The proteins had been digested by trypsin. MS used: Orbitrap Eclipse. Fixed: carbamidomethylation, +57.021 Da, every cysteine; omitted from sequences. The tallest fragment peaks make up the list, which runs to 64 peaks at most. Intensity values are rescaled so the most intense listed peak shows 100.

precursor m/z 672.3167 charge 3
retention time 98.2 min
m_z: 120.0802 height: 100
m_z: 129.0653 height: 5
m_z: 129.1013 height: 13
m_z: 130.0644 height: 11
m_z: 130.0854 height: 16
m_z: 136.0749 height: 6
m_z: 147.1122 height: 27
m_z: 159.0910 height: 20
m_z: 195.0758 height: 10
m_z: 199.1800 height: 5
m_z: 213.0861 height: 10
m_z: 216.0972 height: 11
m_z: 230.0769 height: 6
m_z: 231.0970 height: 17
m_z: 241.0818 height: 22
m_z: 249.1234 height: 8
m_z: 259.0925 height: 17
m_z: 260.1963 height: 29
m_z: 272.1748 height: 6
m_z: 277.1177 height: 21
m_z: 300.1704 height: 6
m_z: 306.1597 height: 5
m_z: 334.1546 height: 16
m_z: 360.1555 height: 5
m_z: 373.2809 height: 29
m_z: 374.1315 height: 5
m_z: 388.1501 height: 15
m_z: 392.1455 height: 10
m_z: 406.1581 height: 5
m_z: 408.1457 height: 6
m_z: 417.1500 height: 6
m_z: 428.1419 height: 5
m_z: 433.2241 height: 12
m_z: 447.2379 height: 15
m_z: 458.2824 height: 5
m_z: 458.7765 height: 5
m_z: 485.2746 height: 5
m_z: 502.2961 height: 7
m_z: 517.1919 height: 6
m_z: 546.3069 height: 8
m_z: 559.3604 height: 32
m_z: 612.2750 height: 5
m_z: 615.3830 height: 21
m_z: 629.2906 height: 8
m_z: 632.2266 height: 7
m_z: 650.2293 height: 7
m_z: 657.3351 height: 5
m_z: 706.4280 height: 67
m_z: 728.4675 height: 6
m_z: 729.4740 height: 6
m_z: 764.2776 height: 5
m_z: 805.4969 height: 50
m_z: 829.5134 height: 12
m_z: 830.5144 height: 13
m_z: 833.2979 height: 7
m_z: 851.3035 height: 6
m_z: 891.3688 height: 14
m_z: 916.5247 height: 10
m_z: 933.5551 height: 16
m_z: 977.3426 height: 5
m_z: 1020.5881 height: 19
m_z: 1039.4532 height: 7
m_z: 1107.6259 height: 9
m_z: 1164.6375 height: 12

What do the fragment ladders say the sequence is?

With m/z 672.3167 and charge 3+, the precursor has a neutral mass of 2013.928 Da.

y ladder, read from the C-terminal end, beginning with water plus a proton (19.018):
y1 147.1122: +128.0944 = K
y2 260.1963: +113.0841 = L/I
y3 373.2809: +113.0846 = L/I
y4 559.3604: +186.0795 = W
y5 706.4280: +147.0676 = F
y6 805.4969: +99.0689 = V
y7 933.5551: +128.0582 = Q
y8 1020.5881: +87.0330 = S
y9 1107.6259: +87.0378 = S
y10 1164.6375: +57.0116 = G
MH+ - last y ion: 850.30 = a stretch of undetermined residues

b ladder, read from the N-terminal end, beginning with a proton (1.007):
b2 259.0925: +258.0852 = maybe E + E
b3 406.1581: +147.0656 = F
b5 650.2293: +244.0712 = a gap that could be D + E, or M(+15.99) + P
b6 764.2776: +114.0483 = N
b7 851.3035: +87.0259 = S

Result: [258.0852 Da]F[244.0712 Da]NSGSSQVFWLLK, incomplete where a mass is shown. L stands for leucine or isoleucine, which have the same mass.

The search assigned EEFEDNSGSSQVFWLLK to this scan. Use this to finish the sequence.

EE accounts for the 258.0852 gap (calc. 258.085).
ED accounts for the 244.0712 gap (calc. 244.070).
Its calculated mass is 2013.932 Da, and the precursor gives 2013.928.

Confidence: high
Matched peaks: 120.0802 (imm F), 129.1013 (y1-H2O), 130.0854 (y1-NH3), 147.1122 (y1), 159.0910 (imm W), 216.0972 (int SQ), 230.0769 (int DN), 231.0970 (a2), 241.0818 (b2-H2O), 249.1234 (int EF-CO), 259.0925 (b2), 260.1963 (y2), 272.1748 (int WL-CO), 277.1177 (int EF), 300.1704 (int WL), 306.1597 (int FW-CO), 334.1546 (int FW), 373.2809 (y3), 374.1315 (int DNSG), 388.1501 (b3-H2O), 392.1455 (int FED), 406.1581 (b3), 433.2241 (int VFW), 447.2379 (int FWL), 517.1919 (b4-H2O), 546.3069 (int VFWL), 559.3604 (y4), 650.2293 (b5), 706.4280 (y5), 764.2776 (b6), 805.4969 (y6), 833.2979 (b7-H2O), 851.3035 (b7), 916.5247 (y7-NH3), 933.5551 (y7), 977.3426 (b9-H2O), 1020.5881 (y8), 1107.6259 (y9), 1164.6375 (y10)
Another precursor seems to contribute: KEEGNAFDFM[+15.9949]TILQNLK/3 at m/z 672.00, with 502.2961 (y4), 615.3830 (y5), 629.2906 (b6), 728.4675 (y6), 829.5134 (y7)